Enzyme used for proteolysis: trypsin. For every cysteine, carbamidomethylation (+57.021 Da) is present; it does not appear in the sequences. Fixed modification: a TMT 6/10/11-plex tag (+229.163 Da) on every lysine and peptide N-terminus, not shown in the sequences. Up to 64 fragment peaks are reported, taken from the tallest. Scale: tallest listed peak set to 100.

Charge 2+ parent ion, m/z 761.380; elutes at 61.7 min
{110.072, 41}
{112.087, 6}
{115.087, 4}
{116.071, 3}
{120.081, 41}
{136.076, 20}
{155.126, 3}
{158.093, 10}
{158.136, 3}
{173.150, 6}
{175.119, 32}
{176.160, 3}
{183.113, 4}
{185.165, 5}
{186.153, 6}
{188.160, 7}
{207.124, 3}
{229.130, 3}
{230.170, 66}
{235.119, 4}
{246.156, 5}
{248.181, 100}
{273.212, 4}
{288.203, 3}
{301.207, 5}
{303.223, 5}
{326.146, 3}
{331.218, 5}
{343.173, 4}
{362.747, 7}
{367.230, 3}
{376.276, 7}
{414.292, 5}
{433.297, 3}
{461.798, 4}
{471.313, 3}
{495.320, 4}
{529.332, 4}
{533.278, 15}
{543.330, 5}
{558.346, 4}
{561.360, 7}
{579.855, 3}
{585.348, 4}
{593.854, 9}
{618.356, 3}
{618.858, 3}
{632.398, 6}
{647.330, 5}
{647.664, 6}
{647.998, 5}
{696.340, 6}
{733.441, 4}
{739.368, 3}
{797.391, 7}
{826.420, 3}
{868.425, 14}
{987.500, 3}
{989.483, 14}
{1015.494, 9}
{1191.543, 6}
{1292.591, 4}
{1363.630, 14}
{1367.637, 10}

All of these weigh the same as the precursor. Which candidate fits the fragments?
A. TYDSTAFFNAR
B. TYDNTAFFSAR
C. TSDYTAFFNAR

TSDYTAFFNAR, option C. Matched b and y ion counts: 9 for A, 4 for B and 11 for C.

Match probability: 0.99
Fragment ions:
y1	175.12
y2	246.16
y7	826.42
y8	989.48
y10	1191.54
b1	331.22
b3	533.28
b4	696.34
b5	797.39
b6	868.43
b7	1015.49
y1-NH3	158.09
y2-NH3	229.13
y3-NH3	343.17
a1	303.22
a7	987.50
imm R-NH3	112.09
imm F	120.08
imm Y	136.08
whole tag	230.17